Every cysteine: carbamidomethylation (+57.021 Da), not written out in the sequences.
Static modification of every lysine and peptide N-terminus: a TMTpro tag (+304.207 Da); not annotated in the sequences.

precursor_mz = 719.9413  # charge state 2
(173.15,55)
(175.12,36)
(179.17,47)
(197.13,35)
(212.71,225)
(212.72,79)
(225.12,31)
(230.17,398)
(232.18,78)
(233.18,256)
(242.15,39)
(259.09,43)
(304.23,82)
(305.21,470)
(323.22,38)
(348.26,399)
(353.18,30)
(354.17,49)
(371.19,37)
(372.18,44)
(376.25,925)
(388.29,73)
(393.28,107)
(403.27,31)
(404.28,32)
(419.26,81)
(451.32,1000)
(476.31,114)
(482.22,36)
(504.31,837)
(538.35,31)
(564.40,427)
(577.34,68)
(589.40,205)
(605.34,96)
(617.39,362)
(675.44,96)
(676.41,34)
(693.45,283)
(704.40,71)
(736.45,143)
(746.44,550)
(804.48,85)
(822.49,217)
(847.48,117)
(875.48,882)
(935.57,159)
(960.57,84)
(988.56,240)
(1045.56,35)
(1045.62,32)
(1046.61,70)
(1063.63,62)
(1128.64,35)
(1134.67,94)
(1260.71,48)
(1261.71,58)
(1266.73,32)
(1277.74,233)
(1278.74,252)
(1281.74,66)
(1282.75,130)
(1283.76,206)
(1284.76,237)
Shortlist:
1. AQLEEIK, probability 85%
2. AQIEELK, probability 10%
Leucine and isoleucine cannot be told apart here.
Chemical formula: C52[13C]14H113N11[15N]4O19
Theoretical neutral mass: 1437.8688 Da
Precursor error: -0.5 ppm
Intensity explained: 69%
Measured neutral mass: 1437.868 Da
Order not shown by the fragments: none
Marked peaks (first sequence):
* 242.15 = internal QL
* 259.09 = internal EE
* 305.21 = whole tag
* 348.26 = a1+
* 353.18 = internal QLE-H2O
* 354.17 = internal LEE-H2O
* 371.19 = internal QLE
* 372.18 = internal LEE
* 376.25 = b1+
* 451.32 = y1+
* 476.31 = a2+
* 504.31 = b2+
* 564.40 = y2+
* 589.40 = a3+
* 617.39 = b3+
* 675.44 = y3-H2O+
* 693.45 = y3+
* 746.44 = b4+
* 804.48 = y4-H2O+
* 822.49 = y4+
* 847.48 = a5+
* 875.48 = b5+
* 935.57 = y5+
* 960.57 = a6+
* 988.56 = b6+
* 1045.62 = y6-H2O+
* 1046.61 = y6-NH3+
* 1063.63 = y6+

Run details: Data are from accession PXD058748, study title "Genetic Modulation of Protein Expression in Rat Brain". The sample was obtained from Rattus norvegicus. Sample details: material: whole brain. The digest was prepared with trypsin. Instrument and fragmentation method: Orbitrap Fusion, HCD.